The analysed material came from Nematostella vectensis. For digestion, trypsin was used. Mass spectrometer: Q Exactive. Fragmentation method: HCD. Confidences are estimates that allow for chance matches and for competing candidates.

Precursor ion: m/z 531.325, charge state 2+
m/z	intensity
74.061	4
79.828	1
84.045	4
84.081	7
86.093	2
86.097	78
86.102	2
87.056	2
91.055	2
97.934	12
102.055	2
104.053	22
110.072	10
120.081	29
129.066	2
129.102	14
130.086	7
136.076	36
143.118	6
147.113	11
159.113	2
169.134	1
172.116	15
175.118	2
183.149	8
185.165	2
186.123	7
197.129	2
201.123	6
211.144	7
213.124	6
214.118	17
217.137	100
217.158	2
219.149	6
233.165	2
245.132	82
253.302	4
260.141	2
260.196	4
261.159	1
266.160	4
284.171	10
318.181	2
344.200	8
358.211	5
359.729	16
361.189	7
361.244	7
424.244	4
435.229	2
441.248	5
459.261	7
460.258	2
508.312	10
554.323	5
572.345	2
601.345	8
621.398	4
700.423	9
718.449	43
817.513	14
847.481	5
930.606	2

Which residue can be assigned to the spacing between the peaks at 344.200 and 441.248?
The gap comes to 97.048. The residue that fits is proline (P), residue mass 97.053.

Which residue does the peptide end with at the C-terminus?
Lysine (K).

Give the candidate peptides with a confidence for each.
MLVPIFTLK
Reliability: firm

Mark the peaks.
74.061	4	Imm-T
79.828	1	?
84.045	4	?
84.081	7	Imm-K-NH3
86.093	2	?
86.097	78	Imm-L/I
86.102	2	?
87.056	2	?
91.055	2	?
97.934	12	?
102.055	2	?
104.053	22	Imm-M
110.072	10	?
120.081	29	Imm-F
129.066	2	?
129.102	14	y1-H2O
130.086	7	y1-NH3
136.076	36	?
143.118	6	?
147.113	11	y1
159.113	2	?
169.134	1	VP-CO internal
172.116	15	?
175.118	2	?
183.149	8	PI-CO internal
185.165	2	?
186.123	7	?
197.129	2	VP internal
201.123	6	?
211.144	7	PI internal
213.124	6	?
214.118	17	?
217.137	100	a2
217.158	2	?
219.149	6	?
233.165	2	IF-CO internal
245.132	82	b2
253.302	4	?
260.141	2	?
260.196	4	y2
261.159	1	IF internal
266.160	4	?
284.171	10	?
318.181	2	?
344.200	8	b3
358.211	5	PIF internal
359.729	16	y6++
361.189	7	?
361.244	7	y3
424.244	4	?
435.229	2	?
441.248	5	b4
459.261	7	PIFT internal
460.258	2	?
508.312	10	y4
554.323	5	?
572.345	2	PIFTL internal
601.345	8	?
621.398	4	y5
700.423	9	?
718.449	43	y6
817.513	14	y7
847.481	5	?
930.606	2	y8

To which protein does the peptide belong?
Bardet-Biedl syndrome 2 protein homolog (NEMVEDRAFT_v1g235159, A7S9V7), residues 1 to 9.

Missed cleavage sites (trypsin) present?
Missed cleavages: none.

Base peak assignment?
The peak at m/z 217.137 is assigned to a2, which represents the first 2 residues (ML), charge 1+, minus CO.